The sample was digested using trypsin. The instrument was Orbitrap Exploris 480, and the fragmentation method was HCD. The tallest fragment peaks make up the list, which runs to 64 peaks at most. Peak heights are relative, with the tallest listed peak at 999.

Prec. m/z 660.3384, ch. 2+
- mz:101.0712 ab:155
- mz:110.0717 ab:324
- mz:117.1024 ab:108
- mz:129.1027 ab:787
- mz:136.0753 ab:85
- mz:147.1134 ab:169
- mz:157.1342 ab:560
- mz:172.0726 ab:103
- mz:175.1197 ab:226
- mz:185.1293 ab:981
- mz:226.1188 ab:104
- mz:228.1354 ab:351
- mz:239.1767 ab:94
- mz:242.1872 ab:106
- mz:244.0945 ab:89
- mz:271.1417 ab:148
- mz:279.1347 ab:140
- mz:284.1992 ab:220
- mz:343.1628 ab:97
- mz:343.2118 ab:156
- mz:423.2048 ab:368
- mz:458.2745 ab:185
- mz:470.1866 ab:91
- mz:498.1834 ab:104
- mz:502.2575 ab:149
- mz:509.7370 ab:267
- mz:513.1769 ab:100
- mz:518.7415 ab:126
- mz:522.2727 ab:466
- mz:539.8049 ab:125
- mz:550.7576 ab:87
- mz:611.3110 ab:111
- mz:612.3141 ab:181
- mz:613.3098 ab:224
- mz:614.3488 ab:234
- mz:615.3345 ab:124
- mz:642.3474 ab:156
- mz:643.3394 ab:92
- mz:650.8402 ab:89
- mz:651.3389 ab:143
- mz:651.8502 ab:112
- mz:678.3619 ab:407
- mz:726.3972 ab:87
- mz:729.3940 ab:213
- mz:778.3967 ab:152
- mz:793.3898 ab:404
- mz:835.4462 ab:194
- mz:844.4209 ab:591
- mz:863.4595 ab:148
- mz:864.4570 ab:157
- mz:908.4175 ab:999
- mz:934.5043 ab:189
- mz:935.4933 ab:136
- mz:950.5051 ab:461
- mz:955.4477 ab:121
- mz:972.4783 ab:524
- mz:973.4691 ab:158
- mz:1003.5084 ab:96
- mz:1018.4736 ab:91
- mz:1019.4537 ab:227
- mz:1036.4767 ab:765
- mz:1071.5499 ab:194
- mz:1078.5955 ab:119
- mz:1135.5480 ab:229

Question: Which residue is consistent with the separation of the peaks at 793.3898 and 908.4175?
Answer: The gap comes to 115.0277. The residue that fits is aspartate (D), residue mass 115.0269.

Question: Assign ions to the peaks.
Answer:
ion	m/z
imm. Q	101.0712
a2	157.1342
y1	175.1197
b2	185.1293
int(VQ)	228.1354
int(QD)	244.0945
b3	284.1992
int(VQD)	343.1628
y3	423.2048
y4-CH4SO	458.2745
y9-H2O++	509.7370
y9++	518.7415
y4	522.2727
precursor-H2O++	651.3389
y6	678.3619
y7-CH4SO	729.3940
y7	793.3898
y8-CH4SO	844.4209
y8	908.4175
y9-CH4SO	972.4783
y9-H2O	1018.4736
y9-NH3	1019.4537
y9	1036.4767
y10-CH4SO	1071.5499
y10	1135.5480

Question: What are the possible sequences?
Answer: ALVQDDGVVTM[Oxidation]R [0.99]

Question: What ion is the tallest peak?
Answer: The ion y8 accounts for m/z 908.4175: the last 8 residues (DDGVVTMR), charge 1+.

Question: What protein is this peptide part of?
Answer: Iron-sulfur protein CooF (cooF, Q729Q6, Nitratidesulfovibrio vulgaris), residues 79 to 90.